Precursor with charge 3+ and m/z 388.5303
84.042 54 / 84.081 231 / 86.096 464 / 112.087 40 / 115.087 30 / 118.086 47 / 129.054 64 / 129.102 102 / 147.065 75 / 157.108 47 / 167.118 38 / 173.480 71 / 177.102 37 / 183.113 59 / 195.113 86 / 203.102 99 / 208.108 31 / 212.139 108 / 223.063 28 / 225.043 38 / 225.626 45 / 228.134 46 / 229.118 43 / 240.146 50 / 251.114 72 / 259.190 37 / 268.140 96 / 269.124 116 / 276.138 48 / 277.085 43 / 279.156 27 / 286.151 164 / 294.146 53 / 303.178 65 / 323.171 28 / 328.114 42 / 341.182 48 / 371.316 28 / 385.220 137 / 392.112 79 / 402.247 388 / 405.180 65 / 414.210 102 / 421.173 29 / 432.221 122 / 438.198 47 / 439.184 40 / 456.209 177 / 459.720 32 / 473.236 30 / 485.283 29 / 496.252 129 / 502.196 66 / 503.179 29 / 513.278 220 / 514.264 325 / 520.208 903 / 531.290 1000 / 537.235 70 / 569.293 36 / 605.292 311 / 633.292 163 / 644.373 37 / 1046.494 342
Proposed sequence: KM[Oxidation]EDIERQV, probability 0.99
Elemental formula: C47H82N14O18S | Error: +3.3 ppm | Matched intensity: 71% | Species: Homo sapiens | Residues the ladder does not order: K1-M2
Peak labels:
531.290  y4
520.208  b4
86.096  L/I immonium
402.247  y3
1046.494  b8
514.264  y4-NH3
84.081  K-NH3 immonium
513.278  y4-H2O
456.209  b4-CH4SO
286.151  int. ER
633.292  b5
385.220  y3-NH3
212.139  b2-CH4SO
414.210  int. ERQ
268.140  int. ER-H2O
392.112  int. M[Oxidation]ED
502.196  b4-H2O
405.180  b3
341.182  b3-CH4SO
276.138  b2
118.086  y1
228.134  y2-H2O
229.118  y2-NH3
277.085  int. M[Oxidation]E
112.087  R-NH3 immonium
644.373  y5
569.293  b5-CH4SO
459.720  b7^2
503.179  b4-NH3

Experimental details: The biological material was derived from Homo sapiens. Sample conditions: run type: fraction series; strain: SK-N-MC expressing HLA-A*02:01; material: cells; health: Ewing sarcoma; treatment: untreated; extract: HLA class I peptides (bb7.2 immunoprecipitation); fraction: 3. Keep in mind that nobody digested this sample with a protease before measuring it. MS/MS acquired on Orbitrap Fusion.